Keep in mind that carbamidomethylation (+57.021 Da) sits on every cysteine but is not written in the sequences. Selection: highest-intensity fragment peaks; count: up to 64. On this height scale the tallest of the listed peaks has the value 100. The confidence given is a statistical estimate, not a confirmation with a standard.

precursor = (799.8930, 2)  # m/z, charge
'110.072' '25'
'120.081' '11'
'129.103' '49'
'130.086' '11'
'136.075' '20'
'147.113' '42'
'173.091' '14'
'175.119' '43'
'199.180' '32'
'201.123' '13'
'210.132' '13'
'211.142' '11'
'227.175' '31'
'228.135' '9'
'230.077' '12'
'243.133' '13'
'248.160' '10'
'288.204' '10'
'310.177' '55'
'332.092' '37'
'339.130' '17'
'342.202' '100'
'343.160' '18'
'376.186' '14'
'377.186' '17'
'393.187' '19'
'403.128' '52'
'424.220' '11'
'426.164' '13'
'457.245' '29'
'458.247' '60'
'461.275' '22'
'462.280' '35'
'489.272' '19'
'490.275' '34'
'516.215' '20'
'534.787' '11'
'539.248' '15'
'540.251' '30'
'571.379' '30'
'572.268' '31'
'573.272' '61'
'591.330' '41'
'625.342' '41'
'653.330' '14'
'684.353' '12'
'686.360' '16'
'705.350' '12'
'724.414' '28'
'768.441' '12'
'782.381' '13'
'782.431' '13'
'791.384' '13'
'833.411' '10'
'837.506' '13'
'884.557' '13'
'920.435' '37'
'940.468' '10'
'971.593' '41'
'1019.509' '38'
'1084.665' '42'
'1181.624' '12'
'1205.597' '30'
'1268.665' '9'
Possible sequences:
1. NDTSTENLVAELHR: high, 90%
Mods: none; Calculated monoisotopic mass: 1597.7696 Da; Mass error: +1.1 ppm; Explained intensity: 12%; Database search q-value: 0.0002; Source protein: Nucleoid-associated protein VC_2039 (VC_2039, Q9KQF9); Order taken from the database: N1-D2, T5-N7, A10-H13
Fragment ions:
| m/z | ion |
|---|---|
| 175.119 | y1+ |
| 625.342 | y5+ |
| 724.414 | y6+ |
| 110.072 | imm H |
| 791.384 | precursor-NH3++ |
| 837.506 | y7+ |
| 1181.624 | y10+ |
| 230.077 | b2+ |
| 1268.665 | y11+ |

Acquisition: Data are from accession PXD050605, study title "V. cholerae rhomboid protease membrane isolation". Source organism: Vibrio cholerae O1 biovar El Tor str. N16961. Recorded for this sample: strain: N16961; material: membrane fraction; fraction: gel band 10. The digestion used trypsin. Recorded on Orbitrap Fusion Lumos.